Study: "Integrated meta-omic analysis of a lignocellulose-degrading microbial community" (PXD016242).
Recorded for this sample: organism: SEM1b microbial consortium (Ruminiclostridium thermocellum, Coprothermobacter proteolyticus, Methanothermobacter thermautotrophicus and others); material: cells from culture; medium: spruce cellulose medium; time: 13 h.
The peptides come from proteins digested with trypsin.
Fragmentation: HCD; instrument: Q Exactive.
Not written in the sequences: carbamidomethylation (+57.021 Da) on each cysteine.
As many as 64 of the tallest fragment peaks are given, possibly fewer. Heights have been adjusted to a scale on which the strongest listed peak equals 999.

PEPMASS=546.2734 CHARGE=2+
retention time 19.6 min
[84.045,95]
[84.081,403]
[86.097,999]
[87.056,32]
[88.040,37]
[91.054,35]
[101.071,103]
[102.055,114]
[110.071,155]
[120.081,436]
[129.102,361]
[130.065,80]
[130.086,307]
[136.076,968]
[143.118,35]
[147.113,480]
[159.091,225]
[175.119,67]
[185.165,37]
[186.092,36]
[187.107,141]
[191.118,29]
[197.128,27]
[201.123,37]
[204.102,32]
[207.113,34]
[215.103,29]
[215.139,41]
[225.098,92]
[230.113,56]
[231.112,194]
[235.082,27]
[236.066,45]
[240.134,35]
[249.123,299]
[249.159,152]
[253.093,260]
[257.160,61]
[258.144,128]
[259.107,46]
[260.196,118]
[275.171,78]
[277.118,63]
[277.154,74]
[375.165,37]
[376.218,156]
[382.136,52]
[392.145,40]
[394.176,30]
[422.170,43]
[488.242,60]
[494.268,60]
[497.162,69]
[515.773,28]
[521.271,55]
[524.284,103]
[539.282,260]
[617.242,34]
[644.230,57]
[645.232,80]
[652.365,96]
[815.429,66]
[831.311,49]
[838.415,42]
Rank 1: EFYIYTQK (99%)
Modified residues: none
Theoretical neutral mass: 1090.5335 Da
Explained intensity: 69%
Bond coverage: 6 of 7
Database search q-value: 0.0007
Source protein: OorA subunit of 2-oxoglutarate:acceptor oxidoreductase (COPRO5265_1079, B5Y9E3)
Residues: 144-151
Protein's organism: Coprothermobacter proteolyticus
Ion assignments: 84.045 E-H2O immonium, 84.081 K-NH3 immonium, 86.097 L/I immonium, 101.071 Q immonium, 102.055 a1, 120.081 F immonium, 129.102 y1-H2O, 130.086 y1-NH3, 136.076 Y immonium, 147.113 y1, 230.113 int TQ, 249.123 a2, 249.159 int YI-CO, 257.160 y2-H2O, 258.144 y2-NH3, 259.107 b2-H2O, 275.171 y2, 277.118 b2, 277.154 int YI, 376.218 y3, 422.170 b3-H2O, 521.271 y4-H2O, 539.282 y4, 652.365 y5, 815.429 y6